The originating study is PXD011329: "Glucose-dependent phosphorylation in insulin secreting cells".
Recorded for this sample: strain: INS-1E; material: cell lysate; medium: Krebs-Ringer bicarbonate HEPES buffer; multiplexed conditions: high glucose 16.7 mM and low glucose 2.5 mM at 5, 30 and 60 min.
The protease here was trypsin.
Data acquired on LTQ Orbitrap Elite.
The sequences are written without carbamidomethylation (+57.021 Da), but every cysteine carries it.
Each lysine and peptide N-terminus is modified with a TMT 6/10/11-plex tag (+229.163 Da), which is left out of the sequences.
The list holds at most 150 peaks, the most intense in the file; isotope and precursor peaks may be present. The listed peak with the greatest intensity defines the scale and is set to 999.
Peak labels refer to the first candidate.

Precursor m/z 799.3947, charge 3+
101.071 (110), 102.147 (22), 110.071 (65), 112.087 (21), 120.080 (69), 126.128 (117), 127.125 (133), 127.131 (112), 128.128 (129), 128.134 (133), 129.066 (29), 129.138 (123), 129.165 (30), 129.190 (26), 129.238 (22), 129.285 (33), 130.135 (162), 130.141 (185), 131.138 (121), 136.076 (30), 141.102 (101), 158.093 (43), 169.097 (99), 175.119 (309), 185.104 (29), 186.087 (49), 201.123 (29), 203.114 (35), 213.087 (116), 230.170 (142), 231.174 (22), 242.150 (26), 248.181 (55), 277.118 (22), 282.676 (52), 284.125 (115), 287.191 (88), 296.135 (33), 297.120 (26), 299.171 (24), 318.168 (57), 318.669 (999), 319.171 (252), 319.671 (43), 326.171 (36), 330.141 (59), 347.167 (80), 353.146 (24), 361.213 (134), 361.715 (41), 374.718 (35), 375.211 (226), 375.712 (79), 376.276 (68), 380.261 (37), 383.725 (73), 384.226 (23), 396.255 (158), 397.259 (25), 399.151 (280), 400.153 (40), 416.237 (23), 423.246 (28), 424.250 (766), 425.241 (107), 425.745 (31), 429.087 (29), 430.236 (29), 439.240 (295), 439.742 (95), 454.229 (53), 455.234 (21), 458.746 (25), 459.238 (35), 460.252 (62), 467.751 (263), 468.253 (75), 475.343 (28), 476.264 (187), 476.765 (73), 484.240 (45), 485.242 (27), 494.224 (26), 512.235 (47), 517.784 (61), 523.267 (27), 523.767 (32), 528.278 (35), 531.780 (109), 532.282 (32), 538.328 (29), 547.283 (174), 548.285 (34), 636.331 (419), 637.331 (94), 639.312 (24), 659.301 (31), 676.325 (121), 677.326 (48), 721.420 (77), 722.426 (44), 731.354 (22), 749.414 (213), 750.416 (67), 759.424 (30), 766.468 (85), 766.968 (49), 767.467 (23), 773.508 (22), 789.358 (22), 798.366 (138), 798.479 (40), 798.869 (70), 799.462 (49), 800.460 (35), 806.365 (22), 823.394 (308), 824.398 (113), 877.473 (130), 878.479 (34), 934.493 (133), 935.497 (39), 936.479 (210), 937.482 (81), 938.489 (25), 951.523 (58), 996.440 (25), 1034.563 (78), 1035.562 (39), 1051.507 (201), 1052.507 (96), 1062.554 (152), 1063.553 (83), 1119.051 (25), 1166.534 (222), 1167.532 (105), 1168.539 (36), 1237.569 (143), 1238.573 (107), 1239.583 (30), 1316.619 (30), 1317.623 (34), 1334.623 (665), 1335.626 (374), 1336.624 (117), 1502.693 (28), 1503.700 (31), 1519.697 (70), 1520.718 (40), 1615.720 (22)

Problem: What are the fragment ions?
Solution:
| m/z | ion |
|---|---|
| 101.071 | Imm-Q |
| 110.071 | Imm-H |
| 112.087 | Imm-R-17 |
| 120.080 | Imm-F |
| 126.128 | reporter |
| 127.125 | reporter |
| 127.131 | reporter |
| 128.128 | reporter |
| 128.134 | reporter |
| 129.138 | reporter |
| 130.135 | reporter |
| 130.141 | reporter |
| 131.138 | reporter |
| 141.102 | internal PA-28 |
| 158.093 | y1-17 |
| 169.097 | internal PA |
| 175.119 | y1 |
| 186.087 | internal QG |
| 201.123 | internal SI |
| 213.087 | internal PD |
| 230.170 | cleaved tag |
| 231.174 | cleaved tag 13C |
| 242.150 | internal LQ |
| 277.118 | internal FE |
| 284.125 | internal PAD |
| 287.191 | b1 |
| 299.171 | internal LQG |
| 318.669 | b4^2 |
| 319.171 | b4^2 13C |
| 319.671 | b4^2 13C2 |
| 326.171 | internal PDL |
| 330.141 | y3-17 |
| 347.167 | y3 |
| 375.211 | b5^2 |
| 375.712 | b5^2 13C |
| 396.255 | a2 |
| 397.259 | a2 13C |
| 399.151 | internal PADD |
| 400.153 | internal PADD 13C |
| 424.250 | b2 |
| 430.236 | b6-18^2 |
| 439.240 | b6^2 |
| 439.742 | b6^2 13C |
| 454.229 | internal PDLQ |
| 455.234 | internal PDLQ 13C |
| 458.746 | b7-18^2 |
| 459.238 | b7-17^2 |
| 460.252 | y4 |
| 467.751 | b7^2 |
| 468.253 | b7^2 13C |
| 512.235 | internal PADDI |
| 523.267 | b8-17^2 |
| 523.767 | b8-17^2 13C |
| 531.780 | b8^2 |
| 532.282 | b8^2 13C |
| 547.283 | y5 |
| 548.285 | y5 13C |
| 636.331 | b4 |
| 637.331 | b4 13C |
| 639.312 | internal PDLQGQ |
| 659.301 | y6-17 |
| 676.325 | y6 |
| 677.326 | y6 13C |
| 721.420 | a5 |
| 722.426 | a5 13C |
| 749.414 | b5 |
| 750.416 | b5 13C |
| 806.365 | y7-17 |
| 823.394 | y7 |
| 824.398 | y7 13C |
| 877.473 | b6 |
| 878.479 | b6 13C |
| 934.493 | b7 |
| 935.497 | b7 13C |
| 936.479 | y8 |
| 937.482 | y8 13C |
| 938.489 | y8 13C2 |
| 1034.563 | a8 |
| 1035.562 | a8 13C |
| 1051.507 | y9 |
| 1052.507 | y9 13C |
| 1062.554 | b8 |
| 1063.553 | b8 13C |
| 1166.534 | y10 |
| 1167.532 | y10 13C |
| 1168.539 | y10 13C2 |
| 1237.569 | y11 |
| 1238.573 | y11 13C |
| 1239.583 | y11 13C2 |
| 1316.619 | y12-18 |
| 1317.623 | y12-18 13C |
| 1334.623 | y12 |
| 1335.626 | y12 13C |
| 1336.624 | y12 13C2 |
| 1519.697 | y14 |

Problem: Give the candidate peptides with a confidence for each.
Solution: GHPDLQGQPADDIFESIGDR
Assignment confidence: almost certain

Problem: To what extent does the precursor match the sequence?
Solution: By calculation the m/z is 799.3942, which means an error of +0.7 ppm.

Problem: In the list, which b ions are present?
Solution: b1, b2, b4, b5, b6, b7 and b8.

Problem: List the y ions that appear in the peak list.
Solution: y1, y3, y4, y5, y6, y7, y8, y9, y10, y11, y12 and y14.

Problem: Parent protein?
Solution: Protein ERGIC-53 (Lman1, Q62902), residues 318 to 337.